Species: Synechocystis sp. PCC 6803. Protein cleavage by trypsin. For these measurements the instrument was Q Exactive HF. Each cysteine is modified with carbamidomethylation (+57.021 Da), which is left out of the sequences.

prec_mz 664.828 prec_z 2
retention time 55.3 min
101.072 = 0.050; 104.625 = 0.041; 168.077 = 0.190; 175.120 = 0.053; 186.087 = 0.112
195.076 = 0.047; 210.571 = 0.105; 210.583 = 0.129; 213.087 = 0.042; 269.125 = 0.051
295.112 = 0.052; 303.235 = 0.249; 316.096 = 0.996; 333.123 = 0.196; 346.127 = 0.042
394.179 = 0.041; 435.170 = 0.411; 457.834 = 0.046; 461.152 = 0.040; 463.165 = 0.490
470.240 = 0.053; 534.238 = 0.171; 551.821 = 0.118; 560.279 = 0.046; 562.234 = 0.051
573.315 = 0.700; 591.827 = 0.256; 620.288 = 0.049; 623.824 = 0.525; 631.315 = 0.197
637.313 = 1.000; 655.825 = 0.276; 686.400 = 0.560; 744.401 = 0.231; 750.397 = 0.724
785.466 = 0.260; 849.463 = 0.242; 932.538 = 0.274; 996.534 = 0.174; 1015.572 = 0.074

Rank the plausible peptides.
  QGM(ox)FVLPFM(ox)AR, probability 99%

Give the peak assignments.
101.072 → a1
168.077 → b2-H2O
175.120 → y1
186.087 → b2
269.125 → b3-CH4SO
295.112 → int(M(ox)F)
316.096 → b3-NH3
333.123 → b3
394.179 → int(M(ox)FV)
463.165 → b4-NH3
562.234 → b5-NH3
573.315 → y5-CH4SO
620.288 → y5-NH3
637.313 → y5
655.825 → precursor-H2O++
686.400 → y6-CH4SO
750.397 → y6
785.466 → y7-CH4SO
849.463 → y7
932.538 → y8-CH4SO
996.534 → y8